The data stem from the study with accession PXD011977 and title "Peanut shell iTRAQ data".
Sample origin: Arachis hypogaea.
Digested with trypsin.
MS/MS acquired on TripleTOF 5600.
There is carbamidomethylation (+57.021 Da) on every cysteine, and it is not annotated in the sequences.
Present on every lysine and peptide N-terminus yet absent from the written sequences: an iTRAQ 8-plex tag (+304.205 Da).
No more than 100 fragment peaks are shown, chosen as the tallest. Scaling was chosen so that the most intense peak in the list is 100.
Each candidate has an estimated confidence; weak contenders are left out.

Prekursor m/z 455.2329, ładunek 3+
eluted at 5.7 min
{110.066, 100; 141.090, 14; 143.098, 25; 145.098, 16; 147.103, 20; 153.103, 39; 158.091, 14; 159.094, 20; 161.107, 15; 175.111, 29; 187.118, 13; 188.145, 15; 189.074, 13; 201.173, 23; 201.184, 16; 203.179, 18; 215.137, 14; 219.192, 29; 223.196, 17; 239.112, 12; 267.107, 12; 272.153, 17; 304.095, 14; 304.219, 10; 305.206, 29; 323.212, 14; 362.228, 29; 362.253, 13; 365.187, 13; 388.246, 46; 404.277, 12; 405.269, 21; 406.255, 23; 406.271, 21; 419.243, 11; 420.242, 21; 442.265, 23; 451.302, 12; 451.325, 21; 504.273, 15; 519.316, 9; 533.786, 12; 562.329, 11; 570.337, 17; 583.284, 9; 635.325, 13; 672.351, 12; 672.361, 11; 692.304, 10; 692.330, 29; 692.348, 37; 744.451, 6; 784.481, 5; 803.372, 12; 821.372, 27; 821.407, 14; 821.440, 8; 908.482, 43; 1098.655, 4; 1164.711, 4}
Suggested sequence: THEGMDLTR
Reliability: good
Elemental formula: C49[13C]7H94N17[15N]O19S
Error: -7.3 ppm
Matched intensity: 15%
Bond coverage: 5 of 8
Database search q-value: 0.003
Observed mass: 1362.677 Da
Peak assignments:
y1-NH3 158.09
b4 2+ 365.19
b1 406.26
y4 504.27
y5 635.33
b3 672.36
y6 692.35
y7-H2O 803.37
y7 821.37